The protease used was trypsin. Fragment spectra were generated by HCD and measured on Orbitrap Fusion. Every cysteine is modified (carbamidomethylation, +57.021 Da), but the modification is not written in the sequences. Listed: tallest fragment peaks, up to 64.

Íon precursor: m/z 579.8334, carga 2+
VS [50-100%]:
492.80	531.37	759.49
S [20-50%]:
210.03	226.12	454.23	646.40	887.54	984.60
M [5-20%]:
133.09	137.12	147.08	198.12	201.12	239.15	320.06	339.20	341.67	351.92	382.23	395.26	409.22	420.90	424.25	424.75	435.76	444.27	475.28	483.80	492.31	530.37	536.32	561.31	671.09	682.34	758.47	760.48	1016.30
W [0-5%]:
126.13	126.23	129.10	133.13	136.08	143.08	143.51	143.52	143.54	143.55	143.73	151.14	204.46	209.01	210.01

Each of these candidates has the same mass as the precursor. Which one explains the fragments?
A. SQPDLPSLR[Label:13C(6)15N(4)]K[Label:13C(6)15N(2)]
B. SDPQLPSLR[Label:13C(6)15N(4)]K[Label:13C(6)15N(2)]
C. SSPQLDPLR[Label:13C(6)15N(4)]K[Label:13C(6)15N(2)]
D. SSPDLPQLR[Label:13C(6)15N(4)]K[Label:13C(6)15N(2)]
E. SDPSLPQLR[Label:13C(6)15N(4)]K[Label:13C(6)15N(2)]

C. Ion types: b and y; matched: 1 for A, 1 for B, 8 for C, 5 for D and 1 for E.

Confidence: 99%
What each peak is: 137.12 -> y1-H2O; 147.08 -> a2; 198.12 -> internal-PQ-CO; 226.12 -> internal-PQ; 339.20 -> internal-PQL; 435.76 -> y7-NH3^2; 444.27 -> y7^2; 454.23 -> internal-PQLD; 483.80 -> y8-H2O^2; 492.80 -> y8^2; 531.37 -> y4; 536.32 -> y9^2; 646.40 -> y5; 759.49 -> y6; 887.54 -> y7; 984.60 -> y8